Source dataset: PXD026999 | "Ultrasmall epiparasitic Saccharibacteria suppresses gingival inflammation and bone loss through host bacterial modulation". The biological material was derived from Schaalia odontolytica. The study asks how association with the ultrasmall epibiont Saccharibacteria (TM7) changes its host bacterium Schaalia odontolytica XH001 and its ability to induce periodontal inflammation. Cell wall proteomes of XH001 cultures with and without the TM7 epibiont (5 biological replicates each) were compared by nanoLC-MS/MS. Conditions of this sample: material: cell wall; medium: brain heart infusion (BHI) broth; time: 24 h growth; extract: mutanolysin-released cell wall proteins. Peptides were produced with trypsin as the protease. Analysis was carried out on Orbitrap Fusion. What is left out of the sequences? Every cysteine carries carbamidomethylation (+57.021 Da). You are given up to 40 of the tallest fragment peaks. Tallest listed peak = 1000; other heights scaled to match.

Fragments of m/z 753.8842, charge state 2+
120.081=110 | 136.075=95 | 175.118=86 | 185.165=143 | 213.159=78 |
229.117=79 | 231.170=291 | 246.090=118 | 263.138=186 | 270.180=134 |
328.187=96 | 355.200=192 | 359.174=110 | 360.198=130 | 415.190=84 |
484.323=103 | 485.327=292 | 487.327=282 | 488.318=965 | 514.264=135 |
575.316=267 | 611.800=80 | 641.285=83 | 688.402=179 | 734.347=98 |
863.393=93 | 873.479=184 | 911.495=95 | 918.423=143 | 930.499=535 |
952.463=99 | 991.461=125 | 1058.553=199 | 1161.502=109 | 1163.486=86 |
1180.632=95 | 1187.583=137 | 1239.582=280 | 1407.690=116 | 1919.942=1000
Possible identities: {"VGYEQGGQLTEAVR": 0.99}
Calculated mass: 1505.7474 Da
Intensity explained: 23%
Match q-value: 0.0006
From protein: Chaperone protein ClpB (clpB, A0A6N2SB07)
Location: 665-678
Precursor neutral mass: 1505.754 Da
Peak annotations: 175.12 = y1 | 575.32 = y5 | 688.40 = y6 | 873.48 = y8 | 930.50 = y9 | 1058.55 = y10 | 1187.58 = y11 | 1407.69 = y13 | 136.08 = imm. Y